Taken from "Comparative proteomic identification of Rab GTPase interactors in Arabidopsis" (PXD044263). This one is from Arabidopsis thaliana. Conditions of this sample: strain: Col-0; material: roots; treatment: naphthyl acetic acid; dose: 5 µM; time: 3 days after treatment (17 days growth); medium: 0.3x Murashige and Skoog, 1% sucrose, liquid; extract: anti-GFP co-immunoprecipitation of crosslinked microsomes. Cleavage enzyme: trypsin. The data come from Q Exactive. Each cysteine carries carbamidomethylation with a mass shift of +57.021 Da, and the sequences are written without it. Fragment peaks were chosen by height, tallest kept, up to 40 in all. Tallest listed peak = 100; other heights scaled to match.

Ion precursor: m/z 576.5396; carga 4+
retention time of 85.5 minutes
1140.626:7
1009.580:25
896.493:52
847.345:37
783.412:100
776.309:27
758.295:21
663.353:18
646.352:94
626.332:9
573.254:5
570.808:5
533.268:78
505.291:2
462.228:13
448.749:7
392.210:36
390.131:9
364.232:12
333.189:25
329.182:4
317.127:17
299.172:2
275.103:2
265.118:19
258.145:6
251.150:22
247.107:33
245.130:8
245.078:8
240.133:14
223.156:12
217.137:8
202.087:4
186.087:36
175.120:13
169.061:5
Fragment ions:
175.120	y1+ +R
333.189	y3+ +AS
462.228	y4+ +E
533.268	y5+ +A
646.352	y6+ +L
783.412	y7+ +H
392.210	y7++
896.493	y8+ +L
448.749	y8++
1009.580	y9+ +L
505.291	y9++
1140.626	y10+ +M
570.808	y10++
663.353	y12++ +GQ
626.332	y11-NH3++
275.103	b2-H2O+
390.131	b3-H2O+
776.309	b6-H2O+
847.345	b7-H2O+
573.254	b10-H2O++
265.118	a2+
186.087	int. GQ
217.137	int. ML-CO
223.156	int. LH-CO
240.133	int. EK-H2O
245.078	int. DE
245.130	int. ML
251.150	int. LH
258.145	int. EK
299.172	int. IGQ
317.127	int. GQM
329.182	int. KEA
364.232	int. LLH
ID: EYDEKEAIGQMLLHLAEASR (very high)
Error: +1.3 ppm; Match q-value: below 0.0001